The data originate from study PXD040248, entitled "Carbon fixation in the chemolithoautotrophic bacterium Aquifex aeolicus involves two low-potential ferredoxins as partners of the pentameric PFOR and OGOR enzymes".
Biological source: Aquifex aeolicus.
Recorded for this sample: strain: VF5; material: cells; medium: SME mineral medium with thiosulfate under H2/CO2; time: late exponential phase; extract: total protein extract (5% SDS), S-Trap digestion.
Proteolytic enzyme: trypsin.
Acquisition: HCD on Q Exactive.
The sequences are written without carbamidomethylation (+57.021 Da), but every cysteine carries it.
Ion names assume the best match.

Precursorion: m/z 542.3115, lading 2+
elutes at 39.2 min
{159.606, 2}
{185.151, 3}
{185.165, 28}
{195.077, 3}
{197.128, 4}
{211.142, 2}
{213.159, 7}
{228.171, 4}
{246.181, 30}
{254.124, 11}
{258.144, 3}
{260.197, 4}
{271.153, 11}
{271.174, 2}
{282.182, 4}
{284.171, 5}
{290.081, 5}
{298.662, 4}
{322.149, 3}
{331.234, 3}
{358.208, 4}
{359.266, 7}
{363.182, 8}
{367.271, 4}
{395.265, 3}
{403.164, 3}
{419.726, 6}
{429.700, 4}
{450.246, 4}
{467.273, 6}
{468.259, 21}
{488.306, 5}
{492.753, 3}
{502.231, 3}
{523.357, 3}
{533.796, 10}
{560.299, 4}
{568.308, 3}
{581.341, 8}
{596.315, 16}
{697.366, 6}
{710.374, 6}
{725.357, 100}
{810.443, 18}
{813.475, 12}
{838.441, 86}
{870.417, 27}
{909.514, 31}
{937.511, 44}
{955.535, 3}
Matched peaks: 246.181: y2, 359.266: y3, 488.306: y4, 813.475: y7, 271.153: b2, 467.273: b4, 596.315: b5, 298.662: b5^2, 725.357: b6, 363.182: b6^2, 838.441: b7, 419.726: b7^2, 937.511: b8, 228.171: y2-H2O, 254.124: b2-NH3, 450.246: b4-NH3, 697.366: a6, 810.443: a7, 909.514: a8, 533.796: parent-NH3^2, 185.165: int(IV-CO), 197.128: int(PV), 213.159: int(IV)
Putative IDs:
* NRPVEEIVK (prob. 99%)
Modifications: none
Formula: C47H82N14O15
Error: +0.0 ppm
Bonds covered: 6 of 8
Source protein: citrate synthase (unknown stereospecificity) (gltA, O66541)
Position in protein: 118-126
Species: Aquifex aeolicus
Specificity: one end was not made by the enzyme
Residues whose order the peaks leave open: N1-R2, P3-V4